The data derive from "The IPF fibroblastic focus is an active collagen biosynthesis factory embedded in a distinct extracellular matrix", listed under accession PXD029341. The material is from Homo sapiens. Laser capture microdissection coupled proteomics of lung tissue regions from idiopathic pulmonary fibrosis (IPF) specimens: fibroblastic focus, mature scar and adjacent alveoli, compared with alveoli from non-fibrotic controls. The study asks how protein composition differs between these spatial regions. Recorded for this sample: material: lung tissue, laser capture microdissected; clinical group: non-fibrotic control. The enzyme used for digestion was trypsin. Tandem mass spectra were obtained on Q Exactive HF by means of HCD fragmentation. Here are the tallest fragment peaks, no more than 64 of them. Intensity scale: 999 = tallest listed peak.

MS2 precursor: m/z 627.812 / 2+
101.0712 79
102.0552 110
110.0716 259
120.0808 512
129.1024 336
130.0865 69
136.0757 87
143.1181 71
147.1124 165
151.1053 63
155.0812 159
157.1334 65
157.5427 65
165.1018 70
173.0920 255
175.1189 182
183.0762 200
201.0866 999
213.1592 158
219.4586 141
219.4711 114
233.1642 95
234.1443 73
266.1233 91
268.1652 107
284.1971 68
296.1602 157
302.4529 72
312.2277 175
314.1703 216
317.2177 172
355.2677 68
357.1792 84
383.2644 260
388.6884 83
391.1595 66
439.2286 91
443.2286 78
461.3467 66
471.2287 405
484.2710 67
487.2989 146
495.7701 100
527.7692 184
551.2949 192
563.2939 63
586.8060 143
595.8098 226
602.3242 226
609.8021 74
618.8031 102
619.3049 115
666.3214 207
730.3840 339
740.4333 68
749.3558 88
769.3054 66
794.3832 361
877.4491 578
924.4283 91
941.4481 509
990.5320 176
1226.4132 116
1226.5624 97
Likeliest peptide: EAIFQDTM[Oxidation]RK - secure, 99%
Modifications: oxidation on M8
Formula: C53H87N15O18S
Cleavages seen: 7 of 9
Protein's organism: Homo sapiens
Observed mass: 1253.609 Da
Ions assigned: 101.0712: Imm-Q, 102.0552: a_1, 120.0808: Imm-F, 129.1024: y_1-18, 130.0865: y_1-17, 147.1124: y_1, 173.0920: a_2, 183.0762: b_2-18, 201.0866: b_2, 296.1602: b_3-18, 314.1703: b_3, 388.6884: y_6-18^2, 391.1595: internal FQD, 439.2286: y_7-64^2, 443.2286: b_4-18, 471.2287: y_7^2, 487.2989: y_4-64, 495.7701: y_8-64^2, 527.7692: y_8^2, 551.2949: y_4, 563.2939: y_9^2, 595.8098: precursor-64^2, 602.3242: y_5-64, 618.8031: precursor-18^2, 619.3049: precursor-18^2 iso1, 666.3214: y_5, 730.3840: y_6-64, 794.3832: y_6, 877.4491: y_7-64, 924.4283: y_7-17, 941.4481: y_7, 990.5320: y_8-64